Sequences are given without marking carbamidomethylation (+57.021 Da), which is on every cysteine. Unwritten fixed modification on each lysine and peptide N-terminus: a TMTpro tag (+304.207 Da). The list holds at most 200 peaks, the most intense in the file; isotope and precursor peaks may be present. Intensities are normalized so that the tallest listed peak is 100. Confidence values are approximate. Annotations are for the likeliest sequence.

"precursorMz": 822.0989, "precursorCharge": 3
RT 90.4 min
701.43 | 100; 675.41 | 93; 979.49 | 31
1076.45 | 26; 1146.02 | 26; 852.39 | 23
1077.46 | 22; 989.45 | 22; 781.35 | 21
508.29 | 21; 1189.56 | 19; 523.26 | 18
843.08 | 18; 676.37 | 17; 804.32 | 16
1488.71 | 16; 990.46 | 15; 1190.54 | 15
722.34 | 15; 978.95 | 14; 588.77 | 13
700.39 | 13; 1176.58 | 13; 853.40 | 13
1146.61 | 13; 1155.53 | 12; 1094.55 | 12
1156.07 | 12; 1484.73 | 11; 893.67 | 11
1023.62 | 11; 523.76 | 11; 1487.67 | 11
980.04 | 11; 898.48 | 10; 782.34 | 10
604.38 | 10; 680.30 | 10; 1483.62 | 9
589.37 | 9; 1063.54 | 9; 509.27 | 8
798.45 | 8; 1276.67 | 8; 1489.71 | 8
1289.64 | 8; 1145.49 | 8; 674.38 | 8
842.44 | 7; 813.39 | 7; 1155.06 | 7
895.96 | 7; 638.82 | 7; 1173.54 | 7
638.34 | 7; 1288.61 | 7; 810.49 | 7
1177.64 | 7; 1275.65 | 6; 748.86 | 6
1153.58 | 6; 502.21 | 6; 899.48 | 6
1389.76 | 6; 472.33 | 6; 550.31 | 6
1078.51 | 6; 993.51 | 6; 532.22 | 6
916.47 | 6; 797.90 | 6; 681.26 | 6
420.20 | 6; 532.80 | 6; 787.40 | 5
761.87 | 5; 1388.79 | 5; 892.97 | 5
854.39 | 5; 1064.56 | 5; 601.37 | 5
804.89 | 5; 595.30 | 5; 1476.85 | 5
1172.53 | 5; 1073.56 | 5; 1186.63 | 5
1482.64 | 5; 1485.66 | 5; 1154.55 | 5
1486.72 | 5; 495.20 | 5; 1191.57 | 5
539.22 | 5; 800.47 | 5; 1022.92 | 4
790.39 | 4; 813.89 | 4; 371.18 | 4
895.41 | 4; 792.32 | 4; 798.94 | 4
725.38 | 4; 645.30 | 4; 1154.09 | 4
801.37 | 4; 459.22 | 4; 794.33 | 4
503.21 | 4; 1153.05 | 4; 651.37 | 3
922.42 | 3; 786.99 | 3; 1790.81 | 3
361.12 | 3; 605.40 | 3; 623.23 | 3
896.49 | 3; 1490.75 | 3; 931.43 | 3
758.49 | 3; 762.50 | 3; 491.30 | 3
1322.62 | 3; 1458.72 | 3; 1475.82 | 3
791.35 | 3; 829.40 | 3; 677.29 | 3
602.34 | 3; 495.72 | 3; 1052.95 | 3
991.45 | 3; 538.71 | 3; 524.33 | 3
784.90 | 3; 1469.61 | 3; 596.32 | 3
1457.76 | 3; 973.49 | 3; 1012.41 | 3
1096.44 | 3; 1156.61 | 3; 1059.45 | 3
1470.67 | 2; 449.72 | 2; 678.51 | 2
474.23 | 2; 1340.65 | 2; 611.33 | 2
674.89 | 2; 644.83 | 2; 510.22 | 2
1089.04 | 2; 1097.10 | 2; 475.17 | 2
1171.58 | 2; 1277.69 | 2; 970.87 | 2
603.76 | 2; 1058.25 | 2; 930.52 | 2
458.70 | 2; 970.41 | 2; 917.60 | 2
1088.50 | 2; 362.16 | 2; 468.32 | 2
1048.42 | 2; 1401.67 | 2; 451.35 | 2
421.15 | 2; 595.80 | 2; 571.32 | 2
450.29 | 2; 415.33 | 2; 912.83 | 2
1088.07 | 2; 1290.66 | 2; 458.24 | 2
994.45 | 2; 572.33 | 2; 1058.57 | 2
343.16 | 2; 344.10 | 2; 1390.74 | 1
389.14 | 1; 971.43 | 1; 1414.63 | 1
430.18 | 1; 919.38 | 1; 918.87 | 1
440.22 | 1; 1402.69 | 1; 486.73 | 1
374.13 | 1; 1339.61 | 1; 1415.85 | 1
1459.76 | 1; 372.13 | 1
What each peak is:
y13^2 701.43
b4 675.41
b17^2 979.49
y10 1076.45
b20^2 1146.02
y8 852.39
y10 13C 1077.46
y9 989.45
y7 781.35
y4 508.29
y11 1189.56
b4 13C 676.37
y9 13C 990.46
y11 13C 1190.54
b9 1176.58
y8 13C 853.40
b7-H2O 898.48
y7 13C 782.34
b3 604.38
y6 680.30
b8 1063.54
y4 13C 509.27
b14^2 842.44
y12 1288.61
b9 13C 1177.64
b10 1275.65
b7-H2O 13C 899.48
b7 916.47
y6 13C 681.26
b1 420.20
b11 1388.79
b15^2 892.97
b8 13C 1064.56
y11^2 595.30
y17^2 895.41
y3 361.12
b3 13C 605.40
y5 623.23
b2 491.30
b12 1475.82
b6 829.40
y10^2 538.71
y12^2 644.83
b7 13C 917.60
y13 1401.67
b1 13C 421.15
y13 13C 1402.69
Best match: DALAPGSFLVLSHATGDFADR, 99%
Monoisotopic mass: 2463.2719 Da; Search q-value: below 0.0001; Organism: Streptomyces formicae; Residues the ladder does not order: P5-G6, A19-D20

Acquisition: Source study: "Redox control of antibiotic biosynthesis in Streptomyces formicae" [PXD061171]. Material from Streptomyces formicae was analysed. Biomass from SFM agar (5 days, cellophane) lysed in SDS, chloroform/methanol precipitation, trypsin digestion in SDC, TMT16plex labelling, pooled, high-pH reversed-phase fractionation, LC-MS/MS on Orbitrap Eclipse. Conditions of this sample: material: whole-cell biomass; medium: SFM agar; time: 5 days growth. Proteins were proteolysed with trypsin. Note that the data were acquired on Orbitrap Eclipse with CID fragmentation. Expect fragment mass errors of up to 0.5 m/z.